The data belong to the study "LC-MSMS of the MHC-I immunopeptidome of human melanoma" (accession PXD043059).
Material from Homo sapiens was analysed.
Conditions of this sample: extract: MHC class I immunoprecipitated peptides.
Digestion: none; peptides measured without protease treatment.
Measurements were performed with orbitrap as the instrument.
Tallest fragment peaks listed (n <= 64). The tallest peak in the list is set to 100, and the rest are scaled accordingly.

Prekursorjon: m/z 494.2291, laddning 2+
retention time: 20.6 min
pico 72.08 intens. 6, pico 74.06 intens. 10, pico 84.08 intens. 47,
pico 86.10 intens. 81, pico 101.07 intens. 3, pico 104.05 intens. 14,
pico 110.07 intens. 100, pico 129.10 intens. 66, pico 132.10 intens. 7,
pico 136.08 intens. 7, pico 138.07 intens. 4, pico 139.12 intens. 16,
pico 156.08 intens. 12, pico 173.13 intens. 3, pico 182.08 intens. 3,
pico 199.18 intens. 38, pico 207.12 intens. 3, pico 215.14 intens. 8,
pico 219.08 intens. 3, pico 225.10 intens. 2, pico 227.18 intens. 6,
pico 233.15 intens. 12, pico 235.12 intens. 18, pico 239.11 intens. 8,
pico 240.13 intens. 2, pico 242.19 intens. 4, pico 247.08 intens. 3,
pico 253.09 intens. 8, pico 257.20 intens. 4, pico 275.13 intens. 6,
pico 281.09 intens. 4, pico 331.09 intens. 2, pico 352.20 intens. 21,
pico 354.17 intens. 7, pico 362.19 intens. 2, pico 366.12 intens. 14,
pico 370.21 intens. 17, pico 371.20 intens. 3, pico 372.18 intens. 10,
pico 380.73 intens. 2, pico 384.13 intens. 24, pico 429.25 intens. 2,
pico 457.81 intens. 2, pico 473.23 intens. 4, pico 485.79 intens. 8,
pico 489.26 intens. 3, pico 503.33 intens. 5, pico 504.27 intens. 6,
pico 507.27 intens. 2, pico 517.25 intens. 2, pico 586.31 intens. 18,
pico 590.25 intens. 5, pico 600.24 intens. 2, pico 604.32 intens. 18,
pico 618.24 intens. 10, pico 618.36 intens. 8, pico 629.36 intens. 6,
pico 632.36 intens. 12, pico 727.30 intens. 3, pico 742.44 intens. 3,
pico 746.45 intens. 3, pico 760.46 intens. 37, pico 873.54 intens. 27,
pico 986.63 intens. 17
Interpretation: MDHPHHTL (0.99)
Mods: none
Elemental formula: C42H62N14O12S
Matched intensity: 54%
Bonds covered: 6 of 7
Protein: Serine-protein kinase ATM (ATM, Q13315)
Protein's organism: Homo sapiens
Measured neutral mass: 986.444 Da
Order not shown by the fragments: M1-D2
Fragment annotation: 74.06: Imm-T, 86.10: Imm-L/I, 104.05: Imm-M, 110.07: Imm-H, 132.10: y1, 207.12: internal HP-CO, 215.14: y2-H2O, 219.08: a2, 225.10: internal DH-CO, 233.15: y2, 235.12: internal HP, 239.11: internal HT, 247.08: b2, 253.09: internal DH, 275.13: internal HH, 352.20: y3-H2O, 362.19: y6-H2O^2, 366.12: b3-H2O, 370.21: y3, 371.20: y6^2, 372.18: internal HPH, 384.13: b3, 473.23: internal PHHT, 489.26: y4-H2O, 507.27: y4, 586.31: y5-H2O, 590.25: a5, 600.24: b5-H2O, 604.32: y5, 618.24: b5
Apparently also in the isolation window: IIKKKEDL, 2+, precursor 493.82. Ions: 227.18: b2, 504.27: y4, 632.36: y5, 760.46: y6, 873.54: y7